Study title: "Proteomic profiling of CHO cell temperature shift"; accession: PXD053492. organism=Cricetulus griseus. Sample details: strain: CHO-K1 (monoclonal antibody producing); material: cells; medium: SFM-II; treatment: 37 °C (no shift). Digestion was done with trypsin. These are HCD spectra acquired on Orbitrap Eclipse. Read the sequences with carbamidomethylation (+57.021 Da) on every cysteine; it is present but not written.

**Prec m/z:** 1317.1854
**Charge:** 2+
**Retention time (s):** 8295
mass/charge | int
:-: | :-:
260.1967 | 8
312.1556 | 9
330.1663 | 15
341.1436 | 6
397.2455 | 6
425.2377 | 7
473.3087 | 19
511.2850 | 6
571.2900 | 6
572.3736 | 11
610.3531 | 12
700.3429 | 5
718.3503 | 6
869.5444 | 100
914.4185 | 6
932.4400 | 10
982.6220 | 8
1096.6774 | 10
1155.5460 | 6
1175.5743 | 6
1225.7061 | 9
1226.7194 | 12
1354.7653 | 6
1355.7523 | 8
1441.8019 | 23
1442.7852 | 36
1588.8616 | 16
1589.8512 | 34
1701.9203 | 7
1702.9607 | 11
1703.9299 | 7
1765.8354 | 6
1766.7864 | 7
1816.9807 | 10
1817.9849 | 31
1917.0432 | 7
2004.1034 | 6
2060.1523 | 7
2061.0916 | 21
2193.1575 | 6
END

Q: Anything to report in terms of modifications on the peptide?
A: Modifications to report: none.

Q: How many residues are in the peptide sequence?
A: Its length is 24 residues.

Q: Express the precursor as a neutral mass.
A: The neutral mass is 2632.356 Da, from (m/z − 1.00728) × 2.

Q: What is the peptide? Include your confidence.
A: LESLMGSVDLFSEENIPSLVNVLK (confidence 0.99)

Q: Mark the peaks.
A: 869.5444 is y8; 1441.8019 is y13; 473.3087 is y4; 1588.8616 is y14; 330.1663 is b3; 610.3531 is internal PSLVNV; 1226.7194 is y11 iso1; 572.3736 is y5; 1816.9807 is y16; 932.4400 is b9; 1096.6774 is y10; 312.1556 is b3-18; 1225.7061 is y11; 260.1967 is y2; 982.6220 is y9; 1701.9203 is y15; 425.2377 is b4-18; 914.4185 is b9-18; 397.2455 is internal PSLV; 511.2850 is internal PSLVN; 718.3503 is b7; 1354.7653 is y12; 700.3429 is b7-18

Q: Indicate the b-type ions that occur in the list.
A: b3, b7 and b9.

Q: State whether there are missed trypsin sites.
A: None present.

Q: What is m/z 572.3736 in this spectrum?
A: The peak at m/z 572.3736 is y5: the last 5 residues (VNVLK), charge 1+.

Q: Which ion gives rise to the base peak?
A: The ion y8 gives the peak at m/z 869.5444; it corresponds to the last 8 residues (PSLVNVLK), charge 1+.